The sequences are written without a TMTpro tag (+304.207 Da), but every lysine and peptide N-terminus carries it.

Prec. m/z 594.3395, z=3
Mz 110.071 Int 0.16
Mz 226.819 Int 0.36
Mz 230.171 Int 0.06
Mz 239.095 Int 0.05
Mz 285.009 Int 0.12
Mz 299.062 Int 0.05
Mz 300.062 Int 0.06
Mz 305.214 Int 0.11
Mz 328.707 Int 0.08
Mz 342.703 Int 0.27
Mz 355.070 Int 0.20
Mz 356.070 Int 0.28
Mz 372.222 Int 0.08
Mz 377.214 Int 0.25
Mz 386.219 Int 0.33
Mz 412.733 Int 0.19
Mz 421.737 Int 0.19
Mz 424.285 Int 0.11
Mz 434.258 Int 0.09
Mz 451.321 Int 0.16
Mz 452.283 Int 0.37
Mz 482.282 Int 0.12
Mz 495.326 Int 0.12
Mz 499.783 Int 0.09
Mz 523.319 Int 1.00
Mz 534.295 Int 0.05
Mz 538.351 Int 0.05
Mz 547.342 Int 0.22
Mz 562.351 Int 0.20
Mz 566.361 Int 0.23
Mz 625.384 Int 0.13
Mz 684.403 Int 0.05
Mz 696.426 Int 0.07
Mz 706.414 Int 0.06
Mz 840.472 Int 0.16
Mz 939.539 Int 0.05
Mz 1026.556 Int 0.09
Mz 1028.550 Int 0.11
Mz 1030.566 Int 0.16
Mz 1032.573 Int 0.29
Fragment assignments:
H immonium 110.071
tag ion 305.214
b3(2+) 342.703
b4-H2O(2+) 377.214
b4(2+) 386.219
b5-H2O(2+) 412.733
b5(2+) 421.737
b1 434.258
y1 451.321
b7(2+) 499.783
b8-H2O(2+) 534.295
y2 538.351
b2 547.342
y3 625.384
b3 684.403
y4 696.426
y6 840.472
y7 939.539
First choice: EIHSAVGSASSK
Estimated confidence: secure, 99%
Formula: C64[13C]14H131N17[15N]4O25; Precursor mass error: -0.5 ppm; Matched intensity: 38%; Protein's organism: Bdellovibrio bacteriovorus; Observed mass: 1779.997 Da

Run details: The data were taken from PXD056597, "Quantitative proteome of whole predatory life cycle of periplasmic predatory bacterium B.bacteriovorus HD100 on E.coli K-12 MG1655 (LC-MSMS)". The sample was prepared from Bdellovibrio bacteriovorus HD100. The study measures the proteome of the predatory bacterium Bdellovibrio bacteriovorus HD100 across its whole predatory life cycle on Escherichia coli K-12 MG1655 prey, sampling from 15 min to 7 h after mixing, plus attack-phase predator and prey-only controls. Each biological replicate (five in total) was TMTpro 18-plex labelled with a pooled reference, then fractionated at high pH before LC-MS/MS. Conditions of this sample: strain: HD100 and K-12 MG1655; material: cell pellet; genotype: wild type; medium: Ca/HEPES buffer. The protease used was trypsin. The instrument used was Orbitrap Fusion Lumos.